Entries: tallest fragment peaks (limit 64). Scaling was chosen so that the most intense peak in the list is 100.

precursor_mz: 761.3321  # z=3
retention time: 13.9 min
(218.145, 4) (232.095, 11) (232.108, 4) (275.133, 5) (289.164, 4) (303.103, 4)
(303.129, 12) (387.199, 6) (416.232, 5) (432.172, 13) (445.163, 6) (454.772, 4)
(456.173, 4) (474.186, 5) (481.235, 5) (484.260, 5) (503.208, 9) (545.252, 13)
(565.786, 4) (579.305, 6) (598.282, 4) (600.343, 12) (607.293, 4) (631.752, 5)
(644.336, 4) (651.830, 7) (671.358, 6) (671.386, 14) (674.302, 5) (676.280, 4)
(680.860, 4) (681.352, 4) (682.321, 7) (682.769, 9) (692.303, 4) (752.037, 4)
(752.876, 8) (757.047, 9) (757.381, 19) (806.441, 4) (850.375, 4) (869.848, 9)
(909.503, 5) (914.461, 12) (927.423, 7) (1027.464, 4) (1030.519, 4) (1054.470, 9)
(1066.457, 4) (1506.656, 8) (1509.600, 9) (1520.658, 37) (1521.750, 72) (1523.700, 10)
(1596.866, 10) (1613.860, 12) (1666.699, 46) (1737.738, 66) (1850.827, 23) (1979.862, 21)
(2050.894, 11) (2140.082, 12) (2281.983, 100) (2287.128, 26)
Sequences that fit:
  SSGAEIAGVFHC(+57.02)PSADDGHPDR (high, 90%)
PTMs: carbamidomethylation on C12; Theoretical neutral mass: 2280.9818 Da; Precursor mass error: -3.2 ppm; Explained intensity: 44%; Bonds covered: 8 of 21; Protein: D,D-heptose 1,7-bisphosphate phosphatase (Amuc_0413, B2UND9); Order taken from the database: G8-C12, P13-H19, P20-R22
Assignments:
b3	232.095
a4	275.133
b4	303.129
y3	387.199
b5	432.172
FHC(+57.02) internal	445.163
b6	545.252
b7-H2O	598.282
y20++	1054.470
y10	1066.457
y15	1666.699
y16	1737.738
y17	1850.827
y18	1979.862
y19	2050.894
parent	2281.983

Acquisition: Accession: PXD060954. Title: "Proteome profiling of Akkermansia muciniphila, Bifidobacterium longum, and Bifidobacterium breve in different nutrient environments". Sampled organism(s): Akkermansia muciniphila ATCC BAA-835. Sample conditions: strain: ATCC BAA-835; treatment: monoculture; medium: BHI base medium; material: cell pellet; time: 24 h. Proteins were digested with trypsin. The instrument was timsTOF Pro.